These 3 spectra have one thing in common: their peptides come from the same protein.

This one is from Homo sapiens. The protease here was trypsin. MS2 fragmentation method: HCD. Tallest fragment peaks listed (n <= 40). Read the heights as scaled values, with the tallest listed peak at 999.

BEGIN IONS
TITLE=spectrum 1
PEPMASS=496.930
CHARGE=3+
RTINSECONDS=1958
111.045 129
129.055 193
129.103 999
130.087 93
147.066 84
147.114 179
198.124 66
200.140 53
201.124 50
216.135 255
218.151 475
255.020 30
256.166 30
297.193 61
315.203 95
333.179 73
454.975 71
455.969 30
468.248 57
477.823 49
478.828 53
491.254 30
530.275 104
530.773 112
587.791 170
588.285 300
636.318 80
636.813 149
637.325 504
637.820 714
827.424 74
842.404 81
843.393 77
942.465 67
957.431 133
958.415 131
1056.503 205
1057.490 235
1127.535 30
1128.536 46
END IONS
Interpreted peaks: 147.11 = y1 +K; 218.15 = y2 +A; 333.18 = y3 +D; 530.28 = y9 2+; 587.79 = y10 2+ +D; 637.33 = y11 2+ +V; 216.14 = b2 +SK; 315.20 = b3 +V; 636.32 = b11 2+; 129.10 = y1-H2O; 130.09 = y1-NH3; 200.14 = y2-H2O; 201.12 = y2-NH3; 198.12 = b2-H2O; 297.19 = b3-H2O; 491.25 = precursor-NH3 3+; 530.77 = y9 2+ 13C
Best match: SKVDLDRLNDDAK
Probability: 0.99

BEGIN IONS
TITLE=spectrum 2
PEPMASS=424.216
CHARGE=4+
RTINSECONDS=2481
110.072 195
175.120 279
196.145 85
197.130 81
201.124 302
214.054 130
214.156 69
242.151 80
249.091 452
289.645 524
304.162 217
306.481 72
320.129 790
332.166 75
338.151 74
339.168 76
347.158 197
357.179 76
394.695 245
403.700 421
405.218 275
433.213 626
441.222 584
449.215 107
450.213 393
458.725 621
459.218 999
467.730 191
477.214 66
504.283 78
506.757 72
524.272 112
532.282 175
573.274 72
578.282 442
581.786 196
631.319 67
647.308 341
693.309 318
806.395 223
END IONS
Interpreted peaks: 175.12 = y1 +R; 304.16 = y2 +E; 441.22 = y3 +H; 578.28 = y4 +H; 289.65 = y4 2+; 693.31 = y5 +D; 347.16 = y5 2+; 806.40 = y6 +L; 403.70 = y6 2+; 467.73 = y7 2+ +Q; 524.27 = y8 2+ +I; 581.79 = y9 2+ +D; 631.32 = y10 2+ +V; 249.09 = b2 +TM(+15.99); 320.13 = b3 +A; 433.21 = b4 +L; 532.28 = b5 +V; 647.31 = b6 +D; 338.15 = y5-H2O 2+; 394.70 = y6-H2O 2+; 458.73 = y7-H2O 2+; 459.22 = y7-NH3 2+; 573.27 = y9-NH3 2+; 405.22 = a4; 214.16 = IQ-CO internal; 242.15 = IQ internal; 332.17 = M(+15.99)AL internal; 357.18 = DIQ internal; 110.07 = imm(H)
Best match: TM(+15.99)ALVDIQLDHHER
Probability: 0.99

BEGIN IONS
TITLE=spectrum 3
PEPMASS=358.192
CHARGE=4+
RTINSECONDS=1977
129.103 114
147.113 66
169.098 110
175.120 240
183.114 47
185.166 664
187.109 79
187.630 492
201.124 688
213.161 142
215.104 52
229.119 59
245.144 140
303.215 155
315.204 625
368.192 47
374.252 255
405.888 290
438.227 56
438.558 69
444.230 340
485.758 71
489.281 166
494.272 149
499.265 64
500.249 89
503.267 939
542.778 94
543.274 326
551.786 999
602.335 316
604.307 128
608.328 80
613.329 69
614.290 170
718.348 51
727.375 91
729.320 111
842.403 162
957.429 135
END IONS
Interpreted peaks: 175.12 = y1 +R; 303.22 = y2 +K; 374.25 = y3 +A; 187.63 = y3 2+; 489.28 = y4 +D; 245.14 = y4 2+; 604.31 = y5 +D; 718.35 = y6 +N; 494.27 = y8 2+ +RL; 551.79 = y9 2+ +D; 368.19 = y9 3+; 608.33 = y10 2+ +L; 405.89 = y10 3+; 444.23 = y11 3+ +D; 215.10 = b2 +VD; 485.76 = y8-NH3 2+; 542.78 = y9-H2O 2+; 543.27 = y9-NH3 2+; 187.11 = a2; 201.12 = DL-CO internal; 229.12 = DL internal; 499.27 = DRLN internal; 500.25 = DLDR internal
Best match: VDLDRLNDDAKR
Probability: 0.99

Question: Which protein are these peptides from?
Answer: Platelet-derived growth factor D (PDGFD, Q9GZP0).

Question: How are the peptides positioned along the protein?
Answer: SKVDLDRLNDDAK (256-268), VDLDRLNDDAKR (258-269), TMALVDIQLDHHER (346-359).

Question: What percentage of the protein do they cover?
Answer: The sequence coverage is 28 of 370 residues, equal to 8%.